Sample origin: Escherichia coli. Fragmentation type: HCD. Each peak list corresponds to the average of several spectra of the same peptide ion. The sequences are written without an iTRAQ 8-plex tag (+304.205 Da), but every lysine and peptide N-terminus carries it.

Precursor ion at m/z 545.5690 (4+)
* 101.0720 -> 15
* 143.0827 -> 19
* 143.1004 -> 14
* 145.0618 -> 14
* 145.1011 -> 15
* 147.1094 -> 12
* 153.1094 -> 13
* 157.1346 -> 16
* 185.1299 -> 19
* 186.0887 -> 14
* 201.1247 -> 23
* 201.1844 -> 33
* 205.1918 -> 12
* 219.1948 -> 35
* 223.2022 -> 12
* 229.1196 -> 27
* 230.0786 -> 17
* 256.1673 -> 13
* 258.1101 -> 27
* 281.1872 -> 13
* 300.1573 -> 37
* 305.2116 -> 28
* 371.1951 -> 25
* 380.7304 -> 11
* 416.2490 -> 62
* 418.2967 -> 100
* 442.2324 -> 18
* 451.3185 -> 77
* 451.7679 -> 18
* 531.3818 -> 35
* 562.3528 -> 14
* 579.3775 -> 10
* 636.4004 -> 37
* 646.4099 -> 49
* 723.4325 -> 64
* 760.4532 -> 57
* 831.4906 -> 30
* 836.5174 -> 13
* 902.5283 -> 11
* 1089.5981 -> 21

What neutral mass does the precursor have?
It is 2178.247 Da, since (m/z − 1.00728) × 4 gives that value.

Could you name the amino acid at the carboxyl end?
Lysine (K).

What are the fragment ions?
101.0720 -> Imm-Q; 143.0827 -> int. AA; 145.0618 -> int. SG; 157.1346 -> int. LA-CO; 185.1299 -> int. LA; 186.0887 -> int. NA; 201.1247 -> int. IS; 229.1196 -> int. LD; 230.0786 -> int. DN; 256.1673 -> int. LAA; 258.1101 -> int. AAD; 300.1573 -> int. ADL; 305.2116 -> whole tag; 371.1951 -> int. AADL; 418.2967 -> b1; 451.3185 -> y1; 531.3818 -> b2; 562.3528 -> y2-NH3; 579.3775 -> y2; 636.4004 -> y3; 646.4099 -> b3; 723.4325 -> y4; 760.4532 -> b4; 831.4906 -> b5; 836.5174 -> y5; 902.5283 -> b6

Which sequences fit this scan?
LLDNAAADLAAISGQK
ID confidence: 99%

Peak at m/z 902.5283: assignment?
Peak at m/z 902.5283, assigned b6: the first 6 residues (LLDNAA), charge 1+.

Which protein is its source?
Large ribosomal subunit protein uL5 (rplE, P62399), residues 49 to 64.